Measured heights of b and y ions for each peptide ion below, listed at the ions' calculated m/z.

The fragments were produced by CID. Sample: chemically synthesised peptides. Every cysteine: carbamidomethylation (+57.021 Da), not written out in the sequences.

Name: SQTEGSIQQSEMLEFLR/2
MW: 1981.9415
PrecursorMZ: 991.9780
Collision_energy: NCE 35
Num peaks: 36
288.203 60 y2
317.146 10 b3
435.271 320 y3
446.188 60 b4
503.210 20 b5
512.760 10 y8++
564.314 509 y4
576.790 40 y9++
590.242 60 b6
640.819 20 y10++
677.398 360 y5
697.361 30 y11++
703.326 150 b7
769.388 60 y13++
808.439 290 y6
831.384 130 b8
833.909 80 y14++
884.433 290 y15++
937.481 260 y7
948.462 150 y16++
959.443 340 b9
1024.513 569 y8
1046.475 70 b10
1152.572 500 y9
1175.517 70 b11
1280.630 999 y10
1306.558 90 b12
1393.714 260 y11
1419.642 200 b13
1480.746 160 y12
1537.768 300 y13
1548.685 200 b14
1666.811 70 y14
1695.753 70 b15
1767.858 40 y15
1808.837 90 b16

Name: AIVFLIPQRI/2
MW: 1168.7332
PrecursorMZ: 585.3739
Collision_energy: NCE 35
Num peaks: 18
185.128 43 b2
284.197 54 b3
288.203 21 y2
416.262 11 y3
431.265 64 b4
443.779 11 y7++
493.313 75 y8++
513.314 999 y4
519.827 247 b9++
544.349 279 b5
549.855 32 y9++
626.398 247 y5
657.433 698 b6
739.482 107 y6
754.486 161 b7
882.545 21 b8
886.551 129 y7
985.619 43 y8

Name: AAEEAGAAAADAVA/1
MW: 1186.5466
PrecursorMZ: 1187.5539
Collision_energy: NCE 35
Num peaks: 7
600.262 20 b7
671.299 50 b8
742.337 70 b9
813.374 60 b10
928.401 100 b11
999.438 290 b12
1098.506 999 b13

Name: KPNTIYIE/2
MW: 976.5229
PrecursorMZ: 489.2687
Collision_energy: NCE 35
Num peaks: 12
148.060 220 y1
226.155 20 b2
261.145 220 y2
359.200 60 b6++
415.742 200 b7++
424.208 110 y3
441.246 30 b4
537.292 20 y4
554.330 150 b5
717.393 500 b6
752.383 20 y6
830.477 999 b7